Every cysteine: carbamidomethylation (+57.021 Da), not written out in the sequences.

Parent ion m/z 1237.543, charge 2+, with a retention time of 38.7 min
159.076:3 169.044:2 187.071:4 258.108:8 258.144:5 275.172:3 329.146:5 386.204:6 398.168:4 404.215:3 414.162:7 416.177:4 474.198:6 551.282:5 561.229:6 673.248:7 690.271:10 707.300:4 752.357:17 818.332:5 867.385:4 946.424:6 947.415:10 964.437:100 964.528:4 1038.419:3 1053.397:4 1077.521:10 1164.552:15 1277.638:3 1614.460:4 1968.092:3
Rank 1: DAAASFSENCGSISIPDSNFEQK
Probability correct: 0.99
Chemical formula: C103H156N28O41S
Cleavages seen: 14 of 22
Protein's organism: Flavobacterium johnsoniae
Residues the ladder does not order: D1-A2, F6-C10, G11-S12, S18-N19, Q22-K23
Identified fragments:
a(2): 159.076
b(2): 187.071
b(3): 258.108
y(2)-NH3: 258.144
y(2): 275.172
b(4): 329.146
y(3)-H2O: 386.204
b(5)-H2O: 398.168
y(3): 404.215
int. PDSN: 414.162
b(5): 416.177
y(4): 551.282
int. PDSNF: 561.229
int. PDSNFE: 690.271
y(6): 752.357
y(7): 867.385
y(8)-H2O: 946.424
y(8)-NH3: 947.415
y(8): 964.437
b(10): 1053.397
y(9): 1077.521
y(10): 1164.552
y(11): 1277.638

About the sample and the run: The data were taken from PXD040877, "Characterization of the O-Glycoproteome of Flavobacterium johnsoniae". This one is from Flavobacterium johnsoniae UW101. Sample conditions: strain: UW101; extract: SDS-PAGE gel bands, trypsin digest. Enzyme: trypsin. What were the spectra measured on? Orbitrap Fusion Lumos.